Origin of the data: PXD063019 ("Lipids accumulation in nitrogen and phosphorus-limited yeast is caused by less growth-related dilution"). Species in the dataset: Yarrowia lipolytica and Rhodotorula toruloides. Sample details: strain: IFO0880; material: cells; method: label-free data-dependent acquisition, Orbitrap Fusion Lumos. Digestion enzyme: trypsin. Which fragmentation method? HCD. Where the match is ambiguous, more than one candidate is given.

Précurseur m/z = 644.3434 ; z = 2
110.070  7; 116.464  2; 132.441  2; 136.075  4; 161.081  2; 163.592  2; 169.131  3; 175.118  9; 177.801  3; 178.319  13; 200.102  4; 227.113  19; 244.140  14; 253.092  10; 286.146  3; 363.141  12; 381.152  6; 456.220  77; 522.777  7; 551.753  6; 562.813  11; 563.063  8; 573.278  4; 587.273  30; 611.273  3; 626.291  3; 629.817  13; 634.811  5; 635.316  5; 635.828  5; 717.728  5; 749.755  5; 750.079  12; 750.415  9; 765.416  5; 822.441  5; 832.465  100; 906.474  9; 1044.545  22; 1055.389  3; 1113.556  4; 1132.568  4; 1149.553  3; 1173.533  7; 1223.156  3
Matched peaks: Imm-Y (136.075), y1+ (175.118), b2-NH3+ (227.113), b2+ (244.140), y2-NH3+ (286.146), b4+ (456.220), y9++ (522.777), b6-NH3+ (635.316), parent-NH3++ (635.828), b7+ (765.416), b8+ (822.441), y7+ (832.465), y9+ (1044.545), b10+ (1113.556)
Sequences that fit:
1. SRPDPVLGYQR | 99%
Chemical formula: C56H90N18O17 | Precursor error: -0.7 ppm | Organism: Rhodotorula toruloides